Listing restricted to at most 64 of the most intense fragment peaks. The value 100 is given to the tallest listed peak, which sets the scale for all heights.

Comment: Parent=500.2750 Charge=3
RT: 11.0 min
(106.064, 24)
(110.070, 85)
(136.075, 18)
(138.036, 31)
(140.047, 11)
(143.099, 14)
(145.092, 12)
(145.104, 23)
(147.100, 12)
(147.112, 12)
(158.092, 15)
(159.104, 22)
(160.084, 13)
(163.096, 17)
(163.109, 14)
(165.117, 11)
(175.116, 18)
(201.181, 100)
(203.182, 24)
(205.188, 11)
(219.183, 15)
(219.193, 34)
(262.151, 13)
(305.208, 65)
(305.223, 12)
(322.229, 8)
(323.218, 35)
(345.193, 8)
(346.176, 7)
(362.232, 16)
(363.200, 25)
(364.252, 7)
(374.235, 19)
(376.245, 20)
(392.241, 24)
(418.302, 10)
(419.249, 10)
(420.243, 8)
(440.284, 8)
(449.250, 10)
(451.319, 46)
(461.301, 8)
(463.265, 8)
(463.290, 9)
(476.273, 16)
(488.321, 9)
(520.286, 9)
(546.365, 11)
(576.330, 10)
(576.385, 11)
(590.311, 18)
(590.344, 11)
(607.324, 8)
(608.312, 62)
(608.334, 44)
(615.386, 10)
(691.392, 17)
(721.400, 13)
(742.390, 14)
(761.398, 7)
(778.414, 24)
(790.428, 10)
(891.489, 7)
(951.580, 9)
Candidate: (itraq8)-STDLSTNLTSR
Est. probability: 99%
Calculated monoisotopic mass: 1497.7942 Da
Error: +6.0 ppm
Intensity explained: 22%
Observed mass: 1497.803 Da
Order not shown by the fragments: T2-D3, S5-N7
Fragment annotation: 158.092: y1-17; 175.116: y1; 262.151: y2; 345.193: y3-18; 346.176: y3-17; 363.200: y3; 364.252: a1; 392.241: b1; 476.273: y4; 590.311: b3-18; 608.312: b3; 721.400: b4; 778.414: y7; 790.428: b5-18; 891.489: y8

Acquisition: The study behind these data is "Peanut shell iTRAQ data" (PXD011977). The sample was sourced from Arachis hypogaea. The sample: run type: fraction series; material: shell; extract: high-pH reversed-phase peptide fraction; itraq channels: mixed treatment conditions. Cleavage enzyme: trypsin. Acquisition instrument: TripleTOF 5600.